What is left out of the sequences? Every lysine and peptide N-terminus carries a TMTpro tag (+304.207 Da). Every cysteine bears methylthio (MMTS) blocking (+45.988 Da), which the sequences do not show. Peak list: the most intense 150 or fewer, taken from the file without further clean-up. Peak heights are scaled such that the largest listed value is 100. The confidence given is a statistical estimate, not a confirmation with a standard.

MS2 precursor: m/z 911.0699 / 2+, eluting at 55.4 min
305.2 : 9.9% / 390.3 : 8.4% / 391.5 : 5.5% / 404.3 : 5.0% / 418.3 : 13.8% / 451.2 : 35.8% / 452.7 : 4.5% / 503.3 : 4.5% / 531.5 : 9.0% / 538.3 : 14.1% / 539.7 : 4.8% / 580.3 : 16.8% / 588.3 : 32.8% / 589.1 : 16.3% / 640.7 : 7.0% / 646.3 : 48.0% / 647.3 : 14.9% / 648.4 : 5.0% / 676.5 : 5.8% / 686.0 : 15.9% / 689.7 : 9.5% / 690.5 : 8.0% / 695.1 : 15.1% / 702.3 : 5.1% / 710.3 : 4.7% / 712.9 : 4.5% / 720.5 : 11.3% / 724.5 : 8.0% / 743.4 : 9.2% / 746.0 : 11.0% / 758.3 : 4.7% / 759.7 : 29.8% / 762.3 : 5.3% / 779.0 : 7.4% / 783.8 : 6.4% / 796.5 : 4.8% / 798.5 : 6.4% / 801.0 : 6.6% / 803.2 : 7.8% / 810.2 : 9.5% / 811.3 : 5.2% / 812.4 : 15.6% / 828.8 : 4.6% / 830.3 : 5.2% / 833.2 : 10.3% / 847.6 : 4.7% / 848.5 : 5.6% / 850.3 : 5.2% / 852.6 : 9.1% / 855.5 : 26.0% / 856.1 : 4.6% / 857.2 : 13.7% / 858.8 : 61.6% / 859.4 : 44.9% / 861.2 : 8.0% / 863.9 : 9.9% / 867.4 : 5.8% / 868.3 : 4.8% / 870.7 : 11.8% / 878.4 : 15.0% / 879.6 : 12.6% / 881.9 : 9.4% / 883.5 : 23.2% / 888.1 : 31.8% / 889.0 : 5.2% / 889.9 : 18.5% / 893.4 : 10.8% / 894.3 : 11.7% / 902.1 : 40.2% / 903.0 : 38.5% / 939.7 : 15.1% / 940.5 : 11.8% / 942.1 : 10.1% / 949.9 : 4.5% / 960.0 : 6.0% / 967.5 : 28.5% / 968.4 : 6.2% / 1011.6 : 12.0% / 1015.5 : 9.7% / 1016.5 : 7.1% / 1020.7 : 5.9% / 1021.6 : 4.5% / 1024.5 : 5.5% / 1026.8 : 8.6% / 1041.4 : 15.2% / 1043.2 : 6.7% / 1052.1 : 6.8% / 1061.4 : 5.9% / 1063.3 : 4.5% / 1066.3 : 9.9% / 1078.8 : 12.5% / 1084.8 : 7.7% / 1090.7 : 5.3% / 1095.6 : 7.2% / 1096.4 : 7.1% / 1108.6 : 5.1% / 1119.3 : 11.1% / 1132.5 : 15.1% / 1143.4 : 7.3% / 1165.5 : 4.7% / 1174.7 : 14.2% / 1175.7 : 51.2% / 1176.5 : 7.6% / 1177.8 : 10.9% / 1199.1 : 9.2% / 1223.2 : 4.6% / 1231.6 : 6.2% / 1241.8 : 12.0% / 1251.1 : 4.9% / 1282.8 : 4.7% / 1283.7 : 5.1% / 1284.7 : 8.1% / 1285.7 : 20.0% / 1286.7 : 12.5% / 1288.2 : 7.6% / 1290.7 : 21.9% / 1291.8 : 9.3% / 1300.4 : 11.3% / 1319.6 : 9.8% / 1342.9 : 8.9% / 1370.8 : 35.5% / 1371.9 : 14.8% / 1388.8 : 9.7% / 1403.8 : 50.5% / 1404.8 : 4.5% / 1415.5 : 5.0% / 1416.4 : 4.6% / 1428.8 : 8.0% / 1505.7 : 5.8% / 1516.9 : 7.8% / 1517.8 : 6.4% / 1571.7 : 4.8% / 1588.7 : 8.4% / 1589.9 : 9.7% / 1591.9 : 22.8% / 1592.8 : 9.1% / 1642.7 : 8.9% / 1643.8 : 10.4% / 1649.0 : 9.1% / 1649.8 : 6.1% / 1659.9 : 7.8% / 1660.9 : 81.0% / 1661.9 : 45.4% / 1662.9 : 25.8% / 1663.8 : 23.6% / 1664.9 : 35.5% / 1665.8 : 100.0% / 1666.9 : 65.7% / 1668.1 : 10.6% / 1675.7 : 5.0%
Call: IIDKYEK
P(correct): 99%
PTMs: only the fixed ones
Theoretical neutral mass: 1820.1229 Da
Error: +1.3 ppm
Explained intensity: 22%
Bonds covered: 6 of 6
Source protein: Nucleolar complex protein 3 homolog (NOC3L, Q8WTT2)
Position in protein: 130-136
Order not shown by the fragments: none
Ion assignments: a1 at 390.3, b1 at 418.3, y1 at 451.2, a2 at 503.3, y2 at 580.3, y4(2+) at 588.3, b3 at 646.3, b3 isotope at 647.3, b6(2+) at 686.0, y6(2+) at 702.3, y3 at 743.4, precursor-H2O(2+) at 902.1, y4 at 1175.7, y4 isotope at 1176.5, b5 at 1241.8, y5 at 1290.7, y5 isotope at 1291.8, b6 at 1370.8, b6 isotope at 1371.9, y6 at 1403.8, y6 isotope at 1404.8

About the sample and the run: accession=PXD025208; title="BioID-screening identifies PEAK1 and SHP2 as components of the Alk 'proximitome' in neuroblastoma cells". This one is from Homo sapiens. Sample conditions: strain: neuroblastoma cell line expressing inducible ALK-BirA*; material: cells; extract: streptavidin pull-down of biotinylated proteins. Digestion: trypsin. Peptides were fragmented with CID and the spectra were recorded on Orbitrap Fusion Lumos. Low-resolution MS/MS; allow 0.5 m/z on fragment masses.